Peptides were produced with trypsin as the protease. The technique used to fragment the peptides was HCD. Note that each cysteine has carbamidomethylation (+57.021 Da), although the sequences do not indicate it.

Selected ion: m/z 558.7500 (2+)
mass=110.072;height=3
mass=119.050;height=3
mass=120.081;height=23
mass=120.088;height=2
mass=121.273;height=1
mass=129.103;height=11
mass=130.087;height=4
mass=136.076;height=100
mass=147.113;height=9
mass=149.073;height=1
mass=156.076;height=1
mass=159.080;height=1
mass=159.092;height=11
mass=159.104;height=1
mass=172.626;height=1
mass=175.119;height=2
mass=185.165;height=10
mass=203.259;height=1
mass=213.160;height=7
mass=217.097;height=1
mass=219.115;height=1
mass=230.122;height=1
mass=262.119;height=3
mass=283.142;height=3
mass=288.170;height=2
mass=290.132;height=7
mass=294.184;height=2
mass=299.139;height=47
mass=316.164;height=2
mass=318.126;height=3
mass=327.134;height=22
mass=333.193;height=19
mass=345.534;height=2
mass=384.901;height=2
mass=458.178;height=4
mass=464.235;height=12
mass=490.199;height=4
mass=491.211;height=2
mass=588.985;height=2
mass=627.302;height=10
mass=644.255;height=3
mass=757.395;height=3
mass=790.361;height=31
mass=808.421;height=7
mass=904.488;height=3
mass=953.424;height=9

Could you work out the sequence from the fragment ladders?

Precursor: m/z 558.7500; charge: 2+; neutral mass: 1115.485 Da.

Starting from water plus a proton (19.018), the y series reads from the C-terminus:
y1 147.113: +128.095 = K
y2 333.193: +186.080 = W
y3 464.235: +131.042 = M
y4 627.302: +163.067 = Y
y5 790.361: +163.059 = Y
y6 953.424: +163.063 = Y
Going from the last y ion to the whole peptide (MH+): 163.07 = Y

b-ion series, N-terminus onward, starting at 1.007 (a proton):
b2 327.134: +326.127 = tentatively Y + Y
b3 490.199: +163.065 = Y

The matching sequence is YYYYMWK, which has a calculated mass of 1115.479 Da.

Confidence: near certain, 99%
Fragment matches:
  129.103 y1-H2O
  130.087 y1-NH3
  136.076 immonium Y
  147.113 y1
  159.092 immonium W
  290.132 MW-CO internal
  299.139 a2
  316.164 y2-NH3
  318.126 MW internal
  327.134 b2
  333.193 y2
  458.178 YYM internal
  464.235 y3
  490.199 b3
  627.302 y4
  644.255 YYMW internal
  790.361 y5
  953.424 y6